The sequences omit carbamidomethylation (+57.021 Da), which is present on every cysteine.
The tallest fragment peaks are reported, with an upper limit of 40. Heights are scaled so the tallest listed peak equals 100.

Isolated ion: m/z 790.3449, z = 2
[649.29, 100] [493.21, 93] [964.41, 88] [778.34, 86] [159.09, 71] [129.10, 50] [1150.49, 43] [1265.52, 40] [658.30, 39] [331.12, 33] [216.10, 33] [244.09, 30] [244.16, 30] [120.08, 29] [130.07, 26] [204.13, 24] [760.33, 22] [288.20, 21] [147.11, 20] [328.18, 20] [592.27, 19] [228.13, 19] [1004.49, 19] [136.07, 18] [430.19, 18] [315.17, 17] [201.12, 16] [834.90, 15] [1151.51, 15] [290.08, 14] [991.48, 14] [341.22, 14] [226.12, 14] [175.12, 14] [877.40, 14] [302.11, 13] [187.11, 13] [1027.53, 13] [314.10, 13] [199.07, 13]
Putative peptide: VSQDWWEGVCEGK (very high, 99%)
Mods: only the fixed ones | Chemical formula: C69H98N18O23S | Error: -1.3 ppm | Explained intensity: 69% | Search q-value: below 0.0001 | From protein: SRGAP (MEDL_34433, A0A8S3SLG4) | Organism: Mytilus edulis | Neutral mass: 1578.675 Da
Fragment matches: 129.10 y1-H2O, 147.11 y1, 159.09 W immonium, 187.11 b2, 204.13 y2, 216.10 int SQ, 244.09 int QD, 290.08 int CE, 302.11 int DW, 315.17 b3, 331.12 int SQD, 430.19 b4, 493.21 y4, 592.27 y5, 649.29 y6, 760.33 y7-H2O, 778.34 y7, 964.41 y8, 1150.49 y9, 1265.52 y10

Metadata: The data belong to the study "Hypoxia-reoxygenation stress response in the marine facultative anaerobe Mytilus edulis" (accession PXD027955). The origin of the sample is Mytilus edulis. Sample details: material: digestive gland mitochondria; extract: phosphoprotein enrichment; treatment: normoxic control. Cleaved with trypsin. Acquired on Q Exactive.